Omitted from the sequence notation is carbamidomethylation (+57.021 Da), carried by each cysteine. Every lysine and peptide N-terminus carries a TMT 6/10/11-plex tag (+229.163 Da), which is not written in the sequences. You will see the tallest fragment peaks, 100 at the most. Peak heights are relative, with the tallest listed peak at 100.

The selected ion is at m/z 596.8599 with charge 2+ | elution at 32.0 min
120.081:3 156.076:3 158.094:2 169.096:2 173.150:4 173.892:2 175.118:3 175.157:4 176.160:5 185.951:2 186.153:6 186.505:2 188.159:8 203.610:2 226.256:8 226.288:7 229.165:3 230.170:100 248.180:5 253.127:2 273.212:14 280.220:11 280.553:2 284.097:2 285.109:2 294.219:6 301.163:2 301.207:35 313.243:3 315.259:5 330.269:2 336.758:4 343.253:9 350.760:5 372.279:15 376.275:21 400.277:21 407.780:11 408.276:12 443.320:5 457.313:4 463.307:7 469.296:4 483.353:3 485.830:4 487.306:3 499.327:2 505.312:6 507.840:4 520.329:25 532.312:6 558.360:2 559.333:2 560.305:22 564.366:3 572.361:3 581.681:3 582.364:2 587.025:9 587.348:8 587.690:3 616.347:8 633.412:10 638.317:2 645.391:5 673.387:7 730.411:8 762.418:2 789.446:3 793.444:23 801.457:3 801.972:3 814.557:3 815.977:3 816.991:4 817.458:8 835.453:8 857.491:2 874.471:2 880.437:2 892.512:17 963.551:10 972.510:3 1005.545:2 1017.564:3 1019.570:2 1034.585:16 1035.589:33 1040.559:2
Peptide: AVCLGSK [99%]
Calculated monoisotopic mass: 1191.7051 Da | Matched intensity: 50%
Fragment annotation: 230.170 (whole tag) | 301.207 (b1+) | 520.329 (y3+) | 793.444 (y5+) | 560.305 (b3+) | 376.275 (y1+) | 400.277 (b2+) | 892.512 (y6+) | 372.279 (a2+) | 273.212 (a1+) | 633.412 (y4+) | 730.411 (b5+) | 673.387 (b4+) | 463.307 (y2+) | 532.312 (a3+) | 645.391 (a4+)

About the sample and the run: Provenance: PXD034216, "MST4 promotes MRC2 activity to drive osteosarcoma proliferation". The sample was obtained from Homo sapiens. Conditions of this sample: strain: SaOS-2; material: osteosarcoma cells; tmt mix: MST4 overexpression and empty vector control, three replicates each. Digestion was done with trypsin. MS2 spectra: HCD, acquired on Orbitrap Fusion.